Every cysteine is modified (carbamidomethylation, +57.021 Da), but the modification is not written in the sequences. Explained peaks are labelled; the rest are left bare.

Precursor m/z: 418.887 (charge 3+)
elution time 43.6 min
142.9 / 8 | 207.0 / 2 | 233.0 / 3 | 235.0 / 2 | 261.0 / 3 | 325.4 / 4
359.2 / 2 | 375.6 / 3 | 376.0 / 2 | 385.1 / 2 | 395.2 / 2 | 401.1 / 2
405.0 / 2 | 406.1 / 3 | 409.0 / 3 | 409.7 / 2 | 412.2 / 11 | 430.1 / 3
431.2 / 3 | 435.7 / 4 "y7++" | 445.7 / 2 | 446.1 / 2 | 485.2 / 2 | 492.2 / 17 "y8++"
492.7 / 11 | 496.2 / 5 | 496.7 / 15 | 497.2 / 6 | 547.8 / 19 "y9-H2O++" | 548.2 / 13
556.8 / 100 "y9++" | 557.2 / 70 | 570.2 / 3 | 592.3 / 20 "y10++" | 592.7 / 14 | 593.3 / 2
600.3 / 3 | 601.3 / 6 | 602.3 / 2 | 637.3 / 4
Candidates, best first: {"AAELTAHDWLK": "99%"}
Mods: none; Chemical formula: C57H87N15O17; Theoretical neutral mass: 1253.6404 Da; Precursor neutral mass: 1253.639 Da

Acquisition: Sample organism: Rhizobium cf. leguminosarum. Recorded for this sample: material: whole cell lysate; treatment: sulfoquinovose. Protein cleavage by trypsin. MS/MS on LTQ Orbitrap Elite, fragmentation by CID. Low-resolution MS/MS; allow 0.5 m/z on fragment masses.